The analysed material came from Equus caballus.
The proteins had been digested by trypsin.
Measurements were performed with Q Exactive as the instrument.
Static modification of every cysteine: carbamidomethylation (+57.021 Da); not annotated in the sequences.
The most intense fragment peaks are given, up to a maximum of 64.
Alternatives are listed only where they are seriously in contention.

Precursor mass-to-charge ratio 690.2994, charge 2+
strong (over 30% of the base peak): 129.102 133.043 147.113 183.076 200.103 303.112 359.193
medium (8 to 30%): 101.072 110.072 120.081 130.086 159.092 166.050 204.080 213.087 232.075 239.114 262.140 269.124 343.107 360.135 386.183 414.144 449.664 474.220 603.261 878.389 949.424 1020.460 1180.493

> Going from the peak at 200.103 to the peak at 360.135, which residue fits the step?
Gap 160.032: cysteine (C) with carbamidomethylation, residue mass 160.031.

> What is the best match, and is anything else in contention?
AQCAAFQEDPDK (0.99)

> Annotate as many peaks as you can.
{"y3": 359.193, "b2": 200.103, "b2-NH3": 183.076, "internal CAA": 303.112, "y1-H2O": 129.102, "y1": 147.113, "imm(C(cam))": 133.043, "imm(F)": 120.081, "y7": 878.389, "y8": 949.424, "b3-NH3": 343.107, "y10": 1180.493, "internal CA-CO": 204.080, "y9": 1020.460, "y5": 603.261, "imm(Q)": 101.072, "internal DP": 213.087, "y2": 262.140, "y1-NH3": 130.086, "internal CA": 232.075, "y4": 474.220, "b4-NH3": 414.144, "b3": 360.135}

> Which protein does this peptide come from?
Albumin (ALB, P35747), residues 145 to 156 (other genes whose proteins hold it: 1).

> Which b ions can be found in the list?
b2 and b3.

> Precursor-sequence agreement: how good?
The m/z should be 690.2984 in theory, so the error is +1.4 ppm.